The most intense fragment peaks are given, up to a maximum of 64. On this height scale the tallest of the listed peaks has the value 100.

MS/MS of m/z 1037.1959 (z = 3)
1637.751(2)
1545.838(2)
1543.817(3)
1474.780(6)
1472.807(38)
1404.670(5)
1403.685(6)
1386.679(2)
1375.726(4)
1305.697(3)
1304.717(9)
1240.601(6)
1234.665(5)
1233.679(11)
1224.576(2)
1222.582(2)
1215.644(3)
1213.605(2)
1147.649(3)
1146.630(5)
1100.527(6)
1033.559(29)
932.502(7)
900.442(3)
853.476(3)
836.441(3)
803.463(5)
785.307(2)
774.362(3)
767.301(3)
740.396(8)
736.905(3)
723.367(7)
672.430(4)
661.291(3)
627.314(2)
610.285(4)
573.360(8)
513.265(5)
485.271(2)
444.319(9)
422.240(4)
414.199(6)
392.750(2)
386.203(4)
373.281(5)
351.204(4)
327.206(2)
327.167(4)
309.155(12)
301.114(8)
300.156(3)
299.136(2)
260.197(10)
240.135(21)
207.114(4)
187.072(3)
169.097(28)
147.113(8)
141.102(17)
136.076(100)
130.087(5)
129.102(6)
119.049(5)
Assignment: GGGEIVNLLGN[Deamidated]GSAYYAPAASLTEMVEAILK
Reliability: 0.90
Mods: deamidation on N11; Molecular formula: C138H221N33O46S; Calculated monoisotopic mass: 3108.5689 Da; Precursor error: -1.0 ppm; Share of listed intensity explained: 84%; Backbone bonds with an ion: 24 of 30; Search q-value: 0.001; Taxon: Bacillus subtilis; Order not shown by the fragments: G1-E4, N11-A14
Assigned peaks: 147.113 [y1]; 260.197 [y2]; 373.281 [y3]; 444.319 [y4]; 573.360 [y5]; 672.430 [y6]; 803.463 [y7]; 932.502 [y8]; 1033.559 [y9]; 1146.630 [y10]; 1233.679 [y11]; 1304.717 [y12]; 1375.726 [y13]; 1472.807 [y14]; 736.905 [y14^2]; 1543.817 [y15]; 1100.527 [y21^2]; 301.114 [b4]; 414.199 [b5]; 513.265 [b6]; 627.314 [b7]; 740.396 [b8]; 853.476 [b9]; 1240.601 [b14]; 1403.685 [b15]; 1637.751 [b17]; 129.102 [y1-H2O]; 130.087 [y1-NH3]; 1215.644 [y11-H2O]; 610.285 [b7-NH3]; 723.367 [b8-NH3]; 836.441 [b9-NH3]; 1222.582 [b14-H2O]; 1386.679 [b15-NH3]; 386.203 [a5]; 485.271 [a6]; 141.102 [AP-CO internal]; 169.097 [AP internal]; 187.072 [GE internal]; 240.135 [APA internal]; 300.156 [GEI internal]; 327.167 [PAAS internal]; 136.076 [Y immonium]

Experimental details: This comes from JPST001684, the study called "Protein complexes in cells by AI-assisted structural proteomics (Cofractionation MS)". Sample species: Bacillus subtilis subsp. subtilis str. 168. Experimental condition: strain: 168. Digested with trypsin. The instrument used was Q Exactive.